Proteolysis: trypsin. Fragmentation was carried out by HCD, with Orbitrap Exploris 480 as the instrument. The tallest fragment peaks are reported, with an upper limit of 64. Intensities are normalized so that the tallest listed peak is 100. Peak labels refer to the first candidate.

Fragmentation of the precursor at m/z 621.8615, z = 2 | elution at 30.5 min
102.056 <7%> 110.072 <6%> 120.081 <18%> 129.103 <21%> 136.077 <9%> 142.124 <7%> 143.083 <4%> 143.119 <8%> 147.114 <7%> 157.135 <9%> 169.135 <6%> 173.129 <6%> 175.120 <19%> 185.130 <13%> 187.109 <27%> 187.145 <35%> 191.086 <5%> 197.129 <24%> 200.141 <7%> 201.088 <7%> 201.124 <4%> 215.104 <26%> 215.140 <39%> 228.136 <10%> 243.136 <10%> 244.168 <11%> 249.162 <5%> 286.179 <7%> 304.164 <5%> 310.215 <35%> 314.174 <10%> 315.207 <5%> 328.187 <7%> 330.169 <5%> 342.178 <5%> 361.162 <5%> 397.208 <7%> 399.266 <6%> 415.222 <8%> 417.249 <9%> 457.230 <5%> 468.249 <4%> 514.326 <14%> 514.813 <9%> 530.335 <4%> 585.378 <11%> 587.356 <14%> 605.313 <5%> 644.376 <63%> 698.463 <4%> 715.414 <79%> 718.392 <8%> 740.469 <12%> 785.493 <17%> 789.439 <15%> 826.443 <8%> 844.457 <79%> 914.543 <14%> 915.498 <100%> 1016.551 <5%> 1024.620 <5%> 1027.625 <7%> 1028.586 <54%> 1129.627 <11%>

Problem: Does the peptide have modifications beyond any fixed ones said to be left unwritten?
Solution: No.

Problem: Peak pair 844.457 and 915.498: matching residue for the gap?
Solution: The distance between the peaks is 71.041, which fits the residue mass of alanine (A), 71.037.

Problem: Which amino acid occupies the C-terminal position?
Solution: Arginine [R].

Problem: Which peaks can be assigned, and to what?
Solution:
  175.120 y1+ +R
  304.164 y2+ +E
  417.249 y3+ +I
  530.335 y4+ +I
  587.356 y5+ +G
  644.376 y6+ +G
  715.414 y7+ +A
  844.457 y8+ +E
  915.498 y9+ +A
  1028.586 y10+ +L
  1129.627 y11+ +T
  215.140 b2+ +LT
  399.266 b4+ +LA
  826.443 y8-H2O+
  197.129 b2-H2O+
  310.215 b3-H2O+
  187.145 a2+
  157.135 int LA-CO
  185.130 int LA
  201.088 int AE
  228.136 int GGI
  243.136 int IE
  286.179 int TLA
  314.174 int LAE
  415.222 int TLAE
  102.056 Imm-E

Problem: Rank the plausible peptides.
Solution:
- LTLAEAGGIIER	0.99

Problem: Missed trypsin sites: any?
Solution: No missed sites.

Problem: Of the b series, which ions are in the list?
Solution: b2 and b4.

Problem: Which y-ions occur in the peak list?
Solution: y1, y2, y3, y4, y5, y6, y7, y8, y9, y10 and y11.

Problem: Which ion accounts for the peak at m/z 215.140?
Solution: Peak at m/z 215.140, assigned b2+: the first 2 residues (LT), charge 1+.